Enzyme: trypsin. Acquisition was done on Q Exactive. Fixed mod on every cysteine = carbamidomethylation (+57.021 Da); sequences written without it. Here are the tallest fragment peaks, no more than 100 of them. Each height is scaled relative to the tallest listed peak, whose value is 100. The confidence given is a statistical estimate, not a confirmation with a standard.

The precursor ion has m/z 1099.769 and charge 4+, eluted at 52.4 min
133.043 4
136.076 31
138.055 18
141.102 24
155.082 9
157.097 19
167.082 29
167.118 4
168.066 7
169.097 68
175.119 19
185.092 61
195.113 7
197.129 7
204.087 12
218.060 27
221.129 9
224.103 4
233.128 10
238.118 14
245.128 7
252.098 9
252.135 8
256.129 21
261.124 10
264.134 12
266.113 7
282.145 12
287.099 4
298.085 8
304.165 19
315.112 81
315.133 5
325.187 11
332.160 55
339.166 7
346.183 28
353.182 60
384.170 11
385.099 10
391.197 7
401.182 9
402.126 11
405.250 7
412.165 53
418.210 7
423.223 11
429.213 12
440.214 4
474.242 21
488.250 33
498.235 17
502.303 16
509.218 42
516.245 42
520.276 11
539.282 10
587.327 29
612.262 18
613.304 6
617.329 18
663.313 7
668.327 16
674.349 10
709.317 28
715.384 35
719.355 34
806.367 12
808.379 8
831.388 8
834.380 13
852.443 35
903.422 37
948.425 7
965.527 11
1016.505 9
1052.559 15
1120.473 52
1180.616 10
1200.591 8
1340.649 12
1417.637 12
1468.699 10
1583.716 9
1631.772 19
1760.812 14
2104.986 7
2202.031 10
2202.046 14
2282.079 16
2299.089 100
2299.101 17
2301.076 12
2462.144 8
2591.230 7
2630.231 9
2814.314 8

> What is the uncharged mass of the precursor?
Neutral mass: 4395.047 Da; formula: (m/z − 1.00728) × 4.

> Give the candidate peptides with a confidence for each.
CGPPPPIDNGDITTFPSPAYPPGSTVEYQCQSLHQLQGNR (almost certain)

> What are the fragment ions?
{"y(20)": 2299.089, "b(3)": 315.112, "PA internal": 169.097, "PS internal": 185.092, "PSPA internal": 353.182, "FPS internal": 332.160, "b(4)": 412.165, "b(11)": 1120.473, "b(5)": 509.218, "PSPAY internal": 516.245, "y(6)": 715.384, "y(7)": 852.443, "b(7)": 719.355, "imm Y": 136.076, "PS-H2O internal": 167.082, "y(5)": 587.327, "y(3)": 346.183, "b(2)": 218.060, "PA-CO internal": 141.102, "y(4)": 474.242, "SPA internal": 256.129, "y(13)": 1631.772, "y(1)": 175.119, "PS-CO internal": 157.097, "PPPPID internal": 617.329, "PIDNGD internal": 612.262, "PPPPI internal": 502.303, "y(20)-NH3": 2282.079, "y(9)": 1052.559, "SPA-H2O internal": 238.118, "y(14)": 1760.812, "b(8)": 834.380, "y(11)": 1340.649, "FPSP internal": 429.213, "PSP-H2O internal": 264.134, "b(14)-H2O": 1417.637, "PSP internal": 282.145, "a(4)": 384.170, "DNGD internal": 402.126, "PPID internal": 423.223, "PPPID internal": 520.276, "y(8)": 965.527, "YP-CO internal": 233.128, "y(19)": 2202.031, "y(12)": 1468.699, "y(10)": 1180.616, "PPGSTV internal": 539.282, "YP internal": 261.124, "GP internal": 155.082, "y(23)": 2630.231, "GPP internal": 252.135, "y(21)": 2462.144, "y(25)": 2814.314, "PP internal": 195.113, "FP internal": 245.128, "y(18)": 2104.986, "b(9)": 948.425, "PPPI internal": 405.250, "y(7)-NH3(2+)": 418.210, "PPGS internal": 339.166, "DNG internal": 287.099, "PIDN internal": 440.214, "PP-CO internal": 167.118, "a(1)": 133.043}

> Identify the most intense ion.
The ion at m/z 2299.089 is y(20), corresponding to the last 20 residues (PPGSTVEYQCQSLHQLQGNR), charge 1+.

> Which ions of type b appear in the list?
b2, b3, b4, b5, b7, b8, b9 and b11.

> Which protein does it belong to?
Sushi domain-containing protein (F7E2N9), residues 24 to 63 (not unique: other genes encoding it, 1).

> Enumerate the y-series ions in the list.
y1, y3, y4, y5, y6, y7, y8, y9, y10, y11, y12, y13, y14, y18, y19, y20, y21, y23 and y25.